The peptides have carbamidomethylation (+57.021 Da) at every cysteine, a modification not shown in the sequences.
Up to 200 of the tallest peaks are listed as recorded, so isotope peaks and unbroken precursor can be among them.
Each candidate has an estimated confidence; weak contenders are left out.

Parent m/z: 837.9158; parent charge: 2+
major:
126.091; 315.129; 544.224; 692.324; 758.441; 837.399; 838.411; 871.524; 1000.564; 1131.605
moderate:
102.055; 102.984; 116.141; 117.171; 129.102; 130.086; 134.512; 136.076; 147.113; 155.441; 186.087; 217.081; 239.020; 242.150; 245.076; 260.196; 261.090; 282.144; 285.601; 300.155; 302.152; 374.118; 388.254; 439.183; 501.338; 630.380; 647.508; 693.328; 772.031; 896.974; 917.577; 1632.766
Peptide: DEEK(ac)MELQEIQLK
Probability correct: 0.50
Alternatives: DEEK(ac)MEIQEIQLK (confidence 0.50)
The sequence fits with Ile and with Leu.
Neutral mass: 1673.817 Da
Interpreted peaks (first sequence):
102.055  imm E
126.091  imm K(ac)-NH3
129.102  y(1)-H2O
130.086  y(1)-NH3
147.113  y(1)
217.081  a(2)
242.150  internal LQ
245.076  b(2)
260.196  y(2)
261.090  internal ME
282.144  internal EK(ac)-H2O
300.155  internal EK(ac)
302.152  internal K(ac)M
374.118  b(3)
388.254  y(3)
501.338  y(4)
544.224  b(4)
630.380  y(5)
758.441  y(6)
871.524  y(7)
1000.564  y(8)
1131.605  y(9)

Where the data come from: Derived from Mus musculus. Conditions of this sample: genotype: PABPN1 knockdown (shRNA); extract: acetyl-lysine peptide enrichment. The proteins underwent trypsin digestion. Analysis was carried out on Q Exactive.